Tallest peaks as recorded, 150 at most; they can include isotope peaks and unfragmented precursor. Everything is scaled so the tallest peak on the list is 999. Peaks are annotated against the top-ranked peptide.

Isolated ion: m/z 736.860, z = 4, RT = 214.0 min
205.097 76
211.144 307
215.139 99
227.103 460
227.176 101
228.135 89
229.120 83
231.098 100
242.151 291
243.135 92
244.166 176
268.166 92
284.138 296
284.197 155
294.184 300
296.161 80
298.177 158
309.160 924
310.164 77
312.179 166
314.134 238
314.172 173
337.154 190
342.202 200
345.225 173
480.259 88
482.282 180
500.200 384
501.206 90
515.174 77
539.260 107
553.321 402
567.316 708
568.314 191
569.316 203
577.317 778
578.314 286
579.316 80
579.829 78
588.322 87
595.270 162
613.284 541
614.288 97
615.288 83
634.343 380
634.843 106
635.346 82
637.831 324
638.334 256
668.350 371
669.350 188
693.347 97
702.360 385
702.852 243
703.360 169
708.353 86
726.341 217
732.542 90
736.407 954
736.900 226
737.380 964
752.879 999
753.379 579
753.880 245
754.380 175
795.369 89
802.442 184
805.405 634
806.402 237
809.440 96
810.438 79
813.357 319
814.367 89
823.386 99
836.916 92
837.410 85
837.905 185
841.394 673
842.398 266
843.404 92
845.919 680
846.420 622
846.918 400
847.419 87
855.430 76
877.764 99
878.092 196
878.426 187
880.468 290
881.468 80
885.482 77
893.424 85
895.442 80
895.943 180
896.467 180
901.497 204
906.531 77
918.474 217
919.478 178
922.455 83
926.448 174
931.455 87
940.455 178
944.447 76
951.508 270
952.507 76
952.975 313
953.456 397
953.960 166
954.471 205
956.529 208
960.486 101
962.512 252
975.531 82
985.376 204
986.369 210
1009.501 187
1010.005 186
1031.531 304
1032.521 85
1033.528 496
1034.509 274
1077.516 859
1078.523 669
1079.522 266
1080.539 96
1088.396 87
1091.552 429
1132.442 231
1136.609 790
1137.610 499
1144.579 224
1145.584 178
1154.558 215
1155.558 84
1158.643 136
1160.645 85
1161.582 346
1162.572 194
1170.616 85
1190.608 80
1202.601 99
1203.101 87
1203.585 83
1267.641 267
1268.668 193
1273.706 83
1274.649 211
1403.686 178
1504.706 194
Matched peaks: 345.225 = y(3) +GLR, 482.282 = y(4) +H, 553.321 = y(5) +A, 668.350 = y(6) +D, 805.405 = y(7) +H, 918.474 = y(8) +I, 1033.528 = y(9) +D, 1161.582 = y(10) +Q, 1274.649 = y(11) +L, 637.831 = y(11)++, 1403.686 = y(12) +E, 702.360 = y(12)++, 752.879 = y(13)++ +T, 845.919 = y(14)++ +W, 895.442 = y(15)++ +V, 952.975 = y(16)++ +D, 1009.501 = y(17)++ +L, 1202.601 = y(21)++, 314.172 = b(3) +EAL, 813.357 = b(8), 926.448 = b(9) +L, 1154.558 = b(11) +LD, 693.347 = y(12)-H2O++, 836.916 = y(14)-H2O++, 944.447 = y(16)-NH3++, 296.161 = b(3)-H2O, 314.134 = int. PES, 342.202 = int. LLD, 500.200 = int. PESGE, 613.284 = int. PESGEL, 501.206 = int. PESGE isotope, 614.288 = int. PESGEL isotope, 638.334 = y(11)++ isotope, 669.350 = y(6) isotope, 753.379 = y(13)++ isotope, 753.880 = y(13)++ 2nd isotope, 754.380 = y(13)++ 3rd isotope, 806.402 = y(7) isotope, 814.367 = b(8) isotope, 837.410 = y(14)-H2O++ isotope, 846.420 = y(14)++ isotope, 846.918 = y(14)++ 2nd isotope, 847.419 = y(14)++ 3rd isotope, 895.943 = y(15)++ isotope, 919.478 = y(8) isotope, 1010.005 = y(17)++ isotope, 1155.558 = b(11) isotope, 1203.101 = y(21)++ isotope
Likeliest peptide: EALPESGELLDVWTELQDIHDAHGLR picked at isotope +1
Posterior probability: 0.90
Mods: none
Chemical formula: C129H199N35O44
Theoretical neutral mass: 2942.4410 Da
Explained intensity: 36%
Bond coverage: 18 of 25
Protein: Aftiphilin (AFTPH, Q6ULP2)
Position in protein: 690-715
Organism: Homo sapiens
Observed mass: 2943.411 Da (M+1 peak)

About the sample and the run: Taxonomy: Homo sapiens. Recorded for this sample: strain: OVISE; material: cultured cells; genotype: ARID1A mutant with tet-inducible wild-type ARID1A; treatment: vehicle (DMSO); time: 96 h; medium: RPMI 1640 with 10% fetal calf serum. The peptides result from digestion with trypsin. For these spectra the fragmentation method was HCD.